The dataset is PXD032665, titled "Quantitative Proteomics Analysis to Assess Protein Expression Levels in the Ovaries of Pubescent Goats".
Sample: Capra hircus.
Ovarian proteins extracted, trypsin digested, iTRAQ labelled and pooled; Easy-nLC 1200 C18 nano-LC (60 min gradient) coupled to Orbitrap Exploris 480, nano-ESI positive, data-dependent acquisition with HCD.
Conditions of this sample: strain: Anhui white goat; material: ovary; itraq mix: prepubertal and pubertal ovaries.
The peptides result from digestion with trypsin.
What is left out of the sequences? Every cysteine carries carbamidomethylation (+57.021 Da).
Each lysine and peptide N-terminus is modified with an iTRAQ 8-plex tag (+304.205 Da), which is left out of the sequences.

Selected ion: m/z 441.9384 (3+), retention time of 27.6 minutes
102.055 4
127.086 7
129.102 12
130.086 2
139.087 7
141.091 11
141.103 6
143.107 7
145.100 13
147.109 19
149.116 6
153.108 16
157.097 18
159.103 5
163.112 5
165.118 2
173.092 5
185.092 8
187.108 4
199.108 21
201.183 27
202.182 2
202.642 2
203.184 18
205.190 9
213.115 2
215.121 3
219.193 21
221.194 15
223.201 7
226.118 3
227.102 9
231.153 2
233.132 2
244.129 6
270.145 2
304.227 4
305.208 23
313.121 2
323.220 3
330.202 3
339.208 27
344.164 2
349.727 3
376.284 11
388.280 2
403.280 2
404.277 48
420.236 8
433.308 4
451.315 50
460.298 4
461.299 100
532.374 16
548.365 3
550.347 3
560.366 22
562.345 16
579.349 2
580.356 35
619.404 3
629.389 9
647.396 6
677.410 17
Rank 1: VGVSPEK (confidence 0.99)
Modifications: only the fixed ones | Formula: C45[13C]14H102N14[15N]2O17 | Calculated mass: 1322.8019 Da | Precursor error: -6.5 ppm | Intensity explained: 64% | Measured neutral mass: 1322.793 Da
Peaks accounted for:
102.055 4 imm. E
127.086 7 ?
129.102 12 internal GV-CO
130.086 2 ?
139.087 7 ?
141.091 11 ?
141.103 6 ?
143.107 7 ?
145.100 13 ?
147.109 19 ?
149.116 6 ?
153.108 16 ?
157.097 18 internal GV
159.103 5 ?
163.112 5 ?
165.118 2 ?
173.092 5 ?
185.092 8 internal SP
187.108 4 internal VS
199.108 21 internal PE-CO
201.183 27 ?
202.182 2 ?
202.642 2 ?
203.184 18 ?
205.190 9 ?
213.115 2 ?
215.121 3 ?
219.193 21 ?
221.194 15 ?
223.201 7 ?
226.118 3 internal GVS-H2O
227.102 9 internal PE
231.153 2 ?
233.132 2 ?
244.129 6 internal GVS
270.145 2 ?
304.227 4 ?
305.208 23 whole tag
313.121 2 ?
323.220 3 ?
330.202 3 y3-H2O++
339.208 27 y3++
344.164 2 ?
349.727 3 ?
376.284 11 a1
388.280 2 ?
403.280 2 ?
404.277 48 b1
420.236 8 ?
433.308 4 a2
451.315 50 y1
460.298 4 ?
461.299 100 b2
532.374 16 a3
548.365 3 ?
550.347 3 ?
560.366 22 b3
562.345 16 y2-H2O
579.349 2 ?
580.356 35 y2
619.404 3 a4
629.389 9 b4-H2O
647.396 6 b4
677.410 17 y3